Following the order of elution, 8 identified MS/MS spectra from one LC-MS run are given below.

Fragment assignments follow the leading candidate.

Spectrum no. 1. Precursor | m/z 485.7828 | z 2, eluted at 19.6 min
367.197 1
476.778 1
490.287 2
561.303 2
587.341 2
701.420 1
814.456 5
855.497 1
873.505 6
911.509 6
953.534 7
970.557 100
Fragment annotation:
367.197  y4
561.303  y6 +PP
814.456  y8 +PR
701.420  b6
855.497  b8 +PG
490.287  b4-NH3
587.341  b5-NH3
476.778  p-H2O^2
970.557  p
Likeliest peptide: RPRPPPPGP
Probability: 90%
Mass error: +0.2 ppm
Order not fixed by the main ion series: P2-R3, P7-G8

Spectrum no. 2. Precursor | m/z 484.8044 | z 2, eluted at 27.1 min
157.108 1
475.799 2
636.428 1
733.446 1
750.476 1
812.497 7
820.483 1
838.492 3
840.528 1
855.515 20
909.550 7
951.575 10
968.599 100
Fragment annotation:
812.497  y7
636.428  b5
750.476  b6 +N
733.446  b6-NH3
820.483  b7-NH3
475.799  p-H2O^2
968.599  p
Likeliest peptide: RPLLRNSL
Probability: 85%
Mass error: +1.6 ppm
Order not fixed by the main ion series: P2-R5, S7-L8

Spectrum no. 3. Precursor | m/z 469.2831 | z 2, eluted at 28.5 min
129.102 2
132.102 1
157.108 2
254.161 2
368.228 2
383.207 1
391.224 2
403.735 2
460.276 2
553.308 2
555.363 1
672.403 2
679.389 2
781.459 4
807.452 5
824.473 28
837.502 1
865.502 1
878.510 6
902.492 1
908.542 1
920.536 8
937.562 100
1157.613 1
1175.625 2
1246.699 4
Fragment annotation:
132.102  y1 +L
555.363  y5
781.459  y7 +PE
254.161  b2 +RP
383.207  b3 +E
553.308  b5 +LG
403.735  b7^2 +PR
368.228  y3-NH3
460.276  p-H2O^2
937.562  p
Likeliest peptide: RPELGPRL
Probability: 90%
Mass error: +1.2 ppm
Order not fixed by the main ion series: L4-G5, P6-R7

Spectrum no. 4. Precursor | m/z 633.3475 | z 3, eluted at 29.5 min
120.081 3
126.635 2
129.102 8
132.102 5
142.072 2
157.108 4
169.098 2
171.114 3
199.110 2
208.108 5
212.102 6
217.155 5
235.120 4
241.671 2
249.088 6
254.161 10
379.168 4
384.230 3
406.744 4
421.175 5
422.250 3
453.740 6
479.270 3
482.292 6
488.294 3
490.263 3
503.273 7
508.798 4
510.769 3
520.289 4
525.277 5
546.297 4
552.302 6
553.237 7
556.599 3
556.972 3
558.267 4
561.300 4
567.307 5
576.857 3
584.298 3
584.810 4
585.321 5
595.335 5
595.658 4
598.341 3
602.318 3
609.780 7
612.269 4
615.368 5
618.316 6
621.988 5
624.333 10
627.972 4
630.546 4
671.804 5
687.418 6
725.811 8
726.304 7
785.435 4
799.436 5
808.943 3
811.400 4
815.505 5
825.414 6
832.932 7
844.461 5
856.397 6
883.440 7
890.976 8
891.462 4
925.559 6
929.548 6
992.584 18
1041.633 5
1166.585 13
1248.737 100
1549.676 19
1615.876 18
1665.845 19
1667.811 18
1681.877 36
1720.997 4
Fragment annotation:
217.155  y2 +VV
687.418  y7
815.505  y8 +K
929.548  y9 +N
1615.876  y15
595.335  y17^3 +PA
212.102  b2 +NP
379.168  b7^2
856.397  b8 +V
1681.877  b16
890.976  b17^2 +V
799.436  y15-H2O^2
832.932  b16-NH3^2
Likeliest peptide: NPASHSYVLNKTRAAAVV
Probability: 99%
Mass error: +1.9 ppm
Order not fixed by the main ion series: S4-Y7, T12-A16

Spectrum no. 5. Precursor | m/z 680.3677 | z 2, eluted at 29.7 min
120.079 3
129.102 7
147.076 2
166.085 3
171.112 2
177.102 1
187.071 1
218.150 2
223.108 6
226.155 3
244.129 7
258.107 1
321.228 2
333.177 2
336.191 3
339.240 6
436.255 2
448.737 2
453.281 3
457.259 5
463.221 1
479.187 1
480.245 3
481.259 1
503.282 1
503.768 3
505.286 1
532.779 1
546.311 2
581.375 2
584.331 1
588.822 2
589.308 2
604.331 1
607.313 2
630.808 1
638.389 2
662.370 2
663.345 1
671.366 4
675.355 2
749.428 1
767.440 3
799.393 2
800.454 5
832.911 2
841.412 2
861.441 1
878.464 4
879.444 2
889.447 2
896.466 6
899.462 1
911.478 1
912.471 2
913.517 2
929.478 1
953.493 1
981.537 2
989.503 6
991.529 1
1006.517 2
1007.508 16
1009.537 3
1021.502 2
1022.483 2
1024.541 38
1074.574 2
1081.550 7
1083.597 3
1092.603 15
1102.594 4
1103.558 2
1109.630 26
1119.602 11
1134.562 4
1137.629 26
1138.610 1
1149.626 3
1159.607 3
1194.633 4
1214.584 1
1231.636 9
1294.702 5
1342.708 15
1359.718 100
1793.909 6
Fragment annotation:
166.085  y1 +F
223.108  y2 +G
336.191  y3 +I
1021.502  y9
1134.562  y10 +I
1231.636  y11 +P
226.155  b2 +KP
339.240  b3 +I
453.281  b4 +N
581.375  b5 +K
638.389  b6 +G
767.440  b7 +E
896.466  b8 +E
448.737  b8^2
1024.541  b9 +Q
1137.629  b10 +I
1194.633  b11 +G
889.447  y8-H2O
1214.584  y11-NH3
607.313  y11-H2O^2
321.228  b3-H2O
436.255  b4-NH3
749.428  b7-H2O
878.464  b8-H2O
879.444  b8-NH3
1006.517  b9-H2O
1007.508  b9-NH3
503.768  b9-H2O^2
1119.602  b10-H2O
588.822  b11-H2O^2
589.308  b11-NH3^2
1109.630  a10
671.366  p-H2O^2
1359.718  p
120.079  imm F
Likeliest peptide: KPINKGEEQIGF
Probability: 99%
Mass error: +1.1 ppm
Order not fixed by the main ion series: none

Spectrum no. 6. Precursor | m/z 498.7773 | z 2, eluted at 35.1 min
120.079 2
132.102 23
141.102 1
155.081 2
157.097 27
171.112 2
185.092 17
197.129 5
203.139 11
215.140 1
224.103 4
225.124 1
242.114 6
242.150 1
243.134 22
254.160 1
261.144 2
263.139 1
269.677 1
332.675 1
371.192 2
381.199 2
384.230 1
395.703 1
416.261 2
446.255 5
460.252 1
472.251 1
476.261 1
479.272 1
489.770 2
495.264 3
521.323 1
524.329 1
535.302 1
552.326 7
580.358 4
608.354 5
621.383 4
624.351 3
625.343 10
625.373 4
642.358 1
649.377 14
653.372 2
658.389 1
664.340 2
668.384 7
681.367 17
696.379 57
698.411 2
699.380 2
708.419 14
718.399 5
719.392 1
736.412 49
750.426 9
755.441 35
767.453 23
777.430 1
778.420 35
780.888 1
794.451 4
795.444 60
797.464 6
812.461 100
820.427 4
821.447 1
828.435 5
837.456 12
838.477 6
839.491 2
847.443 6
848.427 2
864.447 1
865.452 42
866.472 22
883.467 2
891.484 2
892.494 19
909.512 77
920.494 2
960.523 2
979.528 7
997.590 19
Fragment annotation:
132.102  y1 +L
261.144  y2 +E
658.389  y5 +RLQ
755.441  y6 +P
812.461  y7 +G
909.512  y8 +P
185.092  b2 +SP
242.114  b3 +G
495.264  b5 +PR
608.354  b6 +L
736.412  b7 +Q
865.452  b8 +E
243.134  y2-H2O
371.192  y3-H2O
794.451  y7-H2O
892.494  y8-NH3
446.255  y8-H2O^2
224.103  b3-H2O
718.399  b7-H2O
847.443  b8-H2O
848.427  b8-NH3
157.097  a2
580.358  a6
708.419  a7
837.456  a8
489.770  p-H2O^2
155.081  internal-PG
242.150  internal-LQ
254.160  internal-PR
521.323  internal-PGPRL
624.351  internal-PRLQE
649.377  internal-PGPRLQ
Likeliest peptide: SPGPRLQEL
Probability: 99%
Mass error: +0.1 ppm
Order not fixed by the main ion series: none

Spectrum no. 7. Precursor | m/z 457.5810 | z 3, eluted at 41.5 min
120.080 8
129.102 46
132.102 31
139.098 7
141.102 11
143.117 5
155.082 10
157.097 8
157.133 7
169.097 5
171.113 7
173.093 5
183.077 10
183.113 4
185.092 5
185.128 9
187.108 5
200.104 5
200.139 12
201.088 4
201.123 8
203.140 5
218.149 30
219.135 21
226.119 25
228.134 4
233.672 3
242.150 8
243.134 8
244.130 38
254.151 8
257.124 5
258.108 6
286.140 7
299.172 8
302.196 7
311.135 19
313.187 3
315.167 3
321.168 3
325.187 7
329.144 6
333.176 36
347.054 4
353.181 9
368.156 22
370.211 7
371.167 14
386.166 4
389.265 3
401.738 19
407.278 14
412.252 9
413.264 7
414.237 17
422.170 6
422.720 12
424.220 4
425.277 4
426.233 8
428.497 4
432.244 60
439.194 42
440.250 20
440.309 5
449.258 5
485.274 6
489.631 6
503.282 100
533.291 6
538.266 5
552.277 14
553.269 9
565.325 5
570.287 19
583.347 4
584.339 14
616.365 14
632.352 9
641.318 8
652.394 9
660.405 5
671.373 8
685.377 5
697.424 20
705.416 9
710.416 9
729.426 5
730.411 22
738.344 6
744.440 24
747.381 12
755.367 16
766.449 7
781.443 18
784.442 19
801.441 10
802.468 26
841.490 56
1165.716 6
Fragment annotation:
218.149  y2 +KA
333.176  y3 +D
432.244  y4 +V
503.282  y5 +A
616.365  y6 +I
730.411  y7 +N
801.441  y8 +A
201.088  b2 +EA
329.144  b3 +Q
386.166  b4 +G
570.287  b6 +AL
641.318  b7 +A
755.367  b8 +N
200.139  y2-H2O
201.123  y2-NH3
315.167  y3-H2O
414.237  y4-H2O
485.274  y5-H2O
449.258  y9-NH3^2
183.077  b2-H2O
311.135  b3-H2O
368.156  b4-H2O
439.194  b5-H2O
552.277  b6-H2O
738.344  b8-NH3
173.093  a2
242.150  internal-GAL
257.124  internal-AQG
286.140  internal-AVD
299.172  internal-LAN
313.187  internal-GALA
370.211  internal-QGAL
412.252  internal-LANI
Likeliest peptide: EAQGALANIAVDKA
Probability: 99%
Mass error: +0.7 ppm
Order not fixed by the main ion series: E1-A2, A5-L6, K13-A14

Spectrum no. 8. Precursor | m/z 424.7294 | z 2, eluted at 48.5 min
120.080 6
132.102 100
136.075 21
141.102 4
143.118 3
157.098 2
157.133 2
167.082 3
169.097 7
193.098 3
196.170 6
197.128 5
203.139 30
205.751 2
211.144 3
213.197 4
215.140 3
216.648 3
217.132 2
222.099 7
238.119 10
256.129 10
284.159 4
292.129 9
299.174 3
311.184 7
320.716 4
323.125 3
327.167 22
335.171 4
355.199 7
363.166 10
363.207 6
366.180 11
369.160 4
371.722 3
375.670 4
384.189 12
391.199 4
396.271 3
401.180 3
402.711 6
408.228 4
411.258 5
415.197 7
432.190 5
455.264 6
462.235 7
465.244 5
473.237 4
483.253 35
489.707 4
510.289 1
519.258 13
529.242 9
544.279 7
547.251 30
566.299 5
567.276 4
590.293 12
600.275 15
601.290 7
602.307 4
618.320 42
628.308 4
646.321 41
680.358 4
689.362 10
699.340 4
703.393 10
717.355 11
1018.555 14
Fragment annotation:
132.102  y1 +L
203.139  y2 +A
197.128  b2 +VP
284.159  b3 +S
355.199  b4 +A
483.253  b6 +AG
646.321  b7 +Y
717.355  b8 +A
408.228  b5-H2O
465.244  b6-H2O
628.308  b7-H2O
699.340  b8-H2O
455.264  a6
618.320  a7
689.362  a8
238.119  internal-PSA-H2O
256.129  internal-PSA
292.129  internal-AGY
327.167  internal-PSAA
363.166  internal-AAGY
384.189  internal-PSAAG
547.251  internal-PSAAGY
136.075  imm Y
Likeliest peptide: VPSAAGYAL
Probability: 95%
Mass error: +0.3 ppm
Order not fixed by the main ion series: V1-P2, A5-G6

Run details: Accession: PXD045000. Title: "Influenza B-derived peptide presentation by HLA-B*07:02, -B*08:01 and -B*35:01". The sample was obtained from Homo sapiens. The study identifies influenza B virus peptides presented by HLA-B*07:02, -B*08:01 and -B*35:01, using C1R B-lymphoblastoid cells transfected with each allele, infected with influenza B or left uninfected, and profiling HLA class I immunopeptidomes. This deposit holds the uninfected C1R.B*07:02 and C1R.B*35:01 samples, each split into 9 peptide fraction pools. Take into account that no protease digestion was applied to these peptides. Spectra were acquired on Q Exactive.